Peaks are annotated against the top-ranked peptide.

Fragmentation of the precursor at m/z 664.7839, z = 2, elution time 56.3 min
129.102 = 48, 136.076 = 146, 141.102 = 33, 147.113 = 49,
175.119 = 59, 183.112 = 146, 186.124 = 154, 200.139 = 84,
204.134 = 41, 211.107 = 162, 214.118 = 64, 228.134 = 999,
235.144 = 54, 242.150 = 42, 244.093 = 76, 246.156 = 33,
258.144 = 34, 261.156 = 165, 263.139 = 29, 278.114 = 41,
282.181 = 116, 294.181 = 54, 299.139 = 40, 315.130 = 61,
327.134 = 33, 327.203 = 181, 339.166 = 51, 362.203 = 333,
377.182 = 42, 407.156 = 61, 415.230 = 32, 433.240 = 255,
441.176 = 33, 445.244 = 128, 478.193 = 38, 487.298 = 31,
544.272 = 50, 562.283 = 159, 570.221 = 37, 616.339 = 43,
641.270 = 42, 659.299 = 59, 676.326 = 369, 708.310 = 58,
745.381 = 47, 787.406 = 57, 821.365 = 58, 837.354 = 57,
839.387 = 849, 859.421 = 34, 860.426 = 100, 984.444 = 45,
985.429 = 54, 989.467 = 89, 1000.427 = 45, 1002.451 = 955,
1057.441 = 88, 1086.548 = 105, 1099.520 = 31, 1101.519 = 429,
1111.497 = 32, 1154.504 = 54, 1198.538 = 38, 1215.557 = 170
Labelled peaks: 175.119 [y1 +R]; 708.310 [y5]; 837.354 [y6 +E]; 1000.427 [y7 +Y]; 1057.441 [y8 +G]; 1154.504 [y9 +P]; 136.076 [Y immonium]
Candidates, best first:
* SSPGYEFEPC(+57.02)R (very likely)
Formula: C57H81N15O20S | Calculated monoisotopic mass: 1327.5503 Da | Precursor mass error: +2.2 ppm | Explained intensity: 6% | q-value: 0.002 | Neutral mass: 1327.553 Da
Further peaks fit a co-eluting peptide: INVYYNEATGGK [z=2] - 147.113 [y1]; 204.134 [y2]; 228.134 [b2]; 261.156 [y3]; 327.203 [b3]; 362.203 [y4]; 433.240 [y5]; 562.283 [y6]; 676.326 [y7]; 839.387 [y8]; 1002.451 [y9]; 1101.519 [y10]; 1215.557 [y11]

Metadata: Enzymatic digestion was performed using trypsin. Spectra were acquired on Orbitrap Fusion Lumos.